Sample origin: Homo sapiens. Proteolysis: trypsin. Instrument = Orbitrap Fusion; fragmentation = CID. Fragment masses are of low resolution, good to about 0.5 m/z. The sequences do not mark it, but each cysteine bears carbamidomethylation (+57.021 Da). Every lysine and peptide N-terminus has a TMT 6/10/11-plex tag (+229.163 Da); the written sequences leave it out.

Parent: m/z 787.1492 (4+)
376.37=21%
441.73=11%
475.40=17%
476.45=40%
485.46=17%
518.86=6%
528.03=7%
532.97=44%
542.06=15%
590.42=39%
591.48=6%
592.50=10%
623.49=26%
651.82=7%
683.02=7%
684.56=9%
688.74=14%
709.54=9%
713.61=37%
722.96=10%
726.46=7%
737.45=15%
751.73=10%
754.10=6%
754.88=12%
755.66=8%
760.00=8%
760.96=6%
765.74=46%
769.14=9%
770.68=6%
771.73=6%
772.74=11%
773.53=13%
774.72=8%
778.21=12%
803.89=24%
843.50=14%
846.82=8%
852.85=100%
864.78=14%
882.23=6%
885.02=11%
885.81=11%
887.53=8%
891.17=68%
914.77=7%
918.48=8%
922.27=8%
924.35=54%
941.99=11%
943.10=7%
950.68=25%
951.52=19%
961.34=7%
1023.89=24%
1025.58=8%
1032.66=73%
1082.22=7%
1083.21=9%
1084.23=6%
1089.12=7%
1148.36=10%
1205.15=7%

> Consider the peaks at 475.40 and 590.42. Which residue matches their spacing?
Delta = 115.02; match: aspartate (D) (residue mass 115.03).

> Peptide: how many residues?
It has 22 residues.

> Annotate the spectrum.
y1 +K (376.37), y2 +V (475.40), y3 +D (590.42), y4 +F (737.45), y13^2 (1032.66), y14^2 +I (1089.12), b7^2 (441.73), b8^2 +S (485.46), b9^2 +I (542.06), b10^2 +Y (623.49), b11^2 +G (651.82), b12^2 +D (709.54), b13^3 +K (592.50), b15^3 +FE (684.56), b16^3 +D (722.96), b17^2 +E (1148.36), b17^3 (765.74), b18^2 +N (1205.15), b18^3 (803.89), b19^3 +F (852.85), b20^3 +D (891.17), b21^3 +V (924.35), y3 13C (591.48)

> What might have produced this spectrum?
HDGTGGQSIYGDKFEDENFDVK
ID confidence: 99%
Other possibilities: none close

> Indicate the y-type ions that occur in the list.
y1, y2, y3, y4, y13 and y14.

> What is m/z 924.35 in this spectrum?
m/z 924.35, ion b21^3, the first 21 residues (HDGTGGQSIYGDKFEDENFDV), charge 3+.